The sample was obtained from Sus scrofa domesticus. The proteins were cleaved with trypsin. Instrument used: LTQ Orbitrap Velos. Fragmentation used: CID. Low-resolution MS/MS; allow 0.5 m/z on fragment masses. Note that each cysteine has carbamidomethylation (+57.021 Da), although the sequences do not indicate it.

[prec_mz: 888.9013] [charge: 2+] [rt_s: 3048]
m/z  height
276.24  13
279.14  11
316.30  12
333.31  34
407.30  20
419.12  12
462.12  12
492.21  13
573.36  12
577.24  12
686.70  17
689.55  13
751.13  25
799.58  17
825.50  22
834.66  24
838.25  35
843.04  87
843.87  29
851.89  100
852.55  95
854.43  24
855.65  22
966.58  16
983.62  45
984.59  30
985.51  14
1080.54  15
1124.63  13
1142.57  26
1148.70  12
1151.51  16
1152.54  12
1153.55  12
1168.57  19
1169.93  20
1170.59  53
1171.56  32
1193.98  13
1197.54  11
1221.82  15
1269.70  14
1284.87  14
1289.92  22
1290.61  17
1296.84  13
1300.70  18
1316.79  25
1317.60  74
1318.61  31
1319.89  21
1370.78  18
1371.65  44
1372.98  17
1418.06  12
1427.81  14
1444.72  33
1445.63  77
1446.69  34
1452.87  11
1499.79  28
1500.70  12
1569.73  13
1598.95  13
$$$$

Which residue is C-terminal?
Glycine [G].

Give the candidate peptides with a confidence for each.
NYEGAYREWFQKEG (confident, 99%)

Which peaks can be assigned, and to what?
316.30 is y3-17; 333.31 is y3; 407.30 is b3; 854.43 is b7; 966.58 is b8-17; 983.62 is b8; 984.59 is b8 isotope; 1151.51 is b9-18; 1316.79 is b10; 1370.78 is y11; 1444.72 is b11; 1499.79 is y12; 1500.70 is y12 isotope